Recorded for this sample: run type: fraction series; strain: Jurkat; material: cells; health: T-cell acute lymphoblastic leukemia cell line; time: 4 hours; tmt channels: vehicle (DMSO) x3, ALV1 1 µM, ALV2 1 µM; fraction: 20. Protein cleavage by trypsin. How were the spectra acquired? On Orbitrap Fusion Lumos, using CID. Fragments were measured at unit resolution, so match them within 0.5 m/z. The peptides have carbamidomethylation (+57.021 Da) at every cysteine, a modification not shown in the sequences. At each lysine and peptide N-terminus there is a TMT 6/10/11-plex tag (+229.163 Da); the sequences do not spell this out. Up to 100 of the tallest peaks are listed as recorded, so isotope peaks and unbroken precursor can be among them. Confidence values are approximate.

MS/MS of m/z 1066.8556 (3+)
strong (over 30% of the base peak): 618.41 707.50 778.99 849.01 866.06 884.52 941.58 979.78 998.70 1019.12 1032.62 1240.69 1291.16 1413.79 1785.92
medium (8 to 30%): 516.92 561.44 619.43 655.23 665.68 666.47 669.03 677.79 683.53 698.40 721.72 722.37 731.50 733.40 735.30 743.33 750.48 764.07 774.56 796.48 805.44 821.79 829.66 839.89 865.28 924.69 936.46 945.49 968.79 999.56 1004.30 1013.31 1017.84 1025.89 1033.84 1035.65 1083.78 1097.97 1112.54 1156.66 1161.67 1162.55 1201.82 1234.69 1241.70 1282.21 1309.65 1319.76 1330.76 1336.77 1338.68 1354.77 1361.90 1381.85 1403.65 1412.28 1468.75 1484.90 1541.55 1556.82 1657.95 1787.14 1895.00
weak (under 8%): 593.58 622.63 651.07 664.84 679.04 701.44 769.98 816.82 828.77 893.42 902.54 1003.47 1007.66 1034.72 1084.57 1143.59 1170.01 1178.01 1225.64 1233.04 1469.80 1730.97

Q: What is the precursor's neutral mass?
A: 3197.545 Da, which is the difference m/z − 1.00728 multiplied by 3.

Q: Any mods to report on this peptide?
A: Yes, list oxidation on M9.

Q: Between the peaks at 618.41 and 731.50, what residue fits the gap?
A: Gap of 113.09 observed, consistent with residue mass 113.08 for leucine or isoleucine (L/I).

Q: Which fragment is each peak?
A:
y5: 561.44
y6: 618.41
y7: 731.50
y9: 941.58
y10: 998.70
y12: 1156.66
y14: 1413.79
y14^2+: 707.50
y15: 1484.90
b6: 805.44
b8: 1007.66
b11: 1354.77
b13: 1556.82
b13^2+: 778.99
b14: 1657.95
b16: 1785.92
b16^2+: 893.42
b22^2+: 1178.01
b23^2+: 1234.69
b24^2+: 1291.16
b25^2+: 1319.76
y28-18^2+: 1361.90
b5-17: 701.44
b11-18: 1336.77
b16-18^2+: 884.52
b23-18^2+: 1225.64
b24-18^2+: 1282.21
y6 M+1: 619.43
y10 M+1: 999.56

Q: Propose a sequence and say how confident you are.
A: QTSATSTTM[+15.9949]TVMATGAPCSAGPLLGPSMAR
Match probability: 95%
Could also be: -

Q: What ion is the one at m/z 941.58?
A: The ion y9 accounts for m/z 941.58: the last 9 residues (PLLGPSMAR), charge 1+.